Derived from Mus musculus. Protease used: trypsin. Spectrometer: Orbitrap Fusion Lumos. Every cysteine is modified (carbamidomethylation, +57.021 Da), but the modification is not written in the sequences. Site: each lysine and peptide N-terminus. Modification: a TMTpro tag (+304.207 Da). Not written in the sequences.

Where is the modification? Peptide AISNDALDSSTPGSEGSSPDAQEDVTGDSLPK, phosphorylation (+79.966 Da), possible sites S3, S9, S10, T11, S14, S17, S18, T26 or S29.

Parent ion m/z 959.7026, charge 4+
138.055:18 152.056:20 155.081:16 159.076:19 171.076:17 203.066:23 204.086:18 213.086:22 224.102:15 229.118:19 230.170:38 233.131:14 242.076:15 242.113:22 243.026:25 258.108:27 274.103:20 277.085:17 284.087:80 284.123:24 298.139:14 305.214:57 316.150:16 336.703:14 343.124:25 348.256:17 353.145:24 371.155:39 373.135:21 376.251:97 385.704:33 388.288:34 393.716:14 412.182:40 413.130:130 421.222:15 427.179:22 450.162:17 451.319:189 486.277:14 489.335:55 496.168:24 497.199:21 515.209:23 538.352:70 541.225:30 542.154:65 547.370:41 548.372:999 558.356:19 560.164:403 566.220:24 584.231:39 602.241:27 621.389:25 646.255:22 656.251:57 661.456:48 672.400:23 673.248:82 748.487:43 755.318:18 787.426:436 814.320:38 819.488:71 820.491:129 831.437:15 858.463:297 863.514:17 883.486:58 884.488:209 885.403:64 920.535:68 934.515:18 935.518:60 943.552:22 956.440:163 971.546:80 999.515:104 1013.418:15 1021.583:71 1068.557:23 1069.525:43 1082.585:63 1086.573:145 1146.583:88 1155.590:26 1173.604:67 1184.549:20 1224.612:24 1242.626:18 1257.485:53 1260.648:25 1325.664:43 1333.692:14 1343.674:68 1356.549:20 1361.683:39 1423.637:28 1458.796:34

Site: S3. Peptide: AIS(ph)NDALDSSTPGSEGSSPDAQEDVTGDSLPK. For b5+ at 885.403, b6+ at 956.440 and b7+ at 1069.525, S3 gives a match and placement on S9 gives none. Compatible with b5+ at 885.403, b6+ at 956.440 and b7+ at 1069.525: S3. Not compatible: S10. Judged by b5+ at 885.403, b6+ at 956.440 and b7+ at 1069.525, the fit is to S3 and not to T11.

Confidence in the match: near certain
Peak assignments:
155.081  int(PG)
159.076  int(TG)
203.066  int(DS)
213.086  int(PD)
224.102  int(PGS-H2O)
229.118  int(LD)
242.113  int(PGS)
258.108  int(QE)
274.103  int(GSE)
284.123  int(PDA)
298.139  int(LDS-H2O)
305.214  whole tag
316.150  int(LDS)
348.256  a1+
371.155  int(PGSE)
373.135  int(QED)
376.251  b1+
412.182  int(PDAQ)
451.319  y1+
489.335  b2+
515.209  int(PGSEGS)
541.225  int(PDAQE)
548.372  y2+
558.356  b3-H3PO4+
656.251  int(PDAQED)
661.456  y3+
672.400  b4-H3PO4+
748.487  y4+
787.426  b5-H3PO4+
858.463  b6-H3PO4+
863.514  y5+
885.403  b5+
920.535  y6+
956.440  b6+
971.546  b7-H3PO4+
1021.583  y7+
1069.525  b7+
1086.573  b8-H3PO4+
1173.604  b9-H3PO4+
1184.549  b8+
1260.648  b10-H3PO4+
1361.683  b11-H3PO4+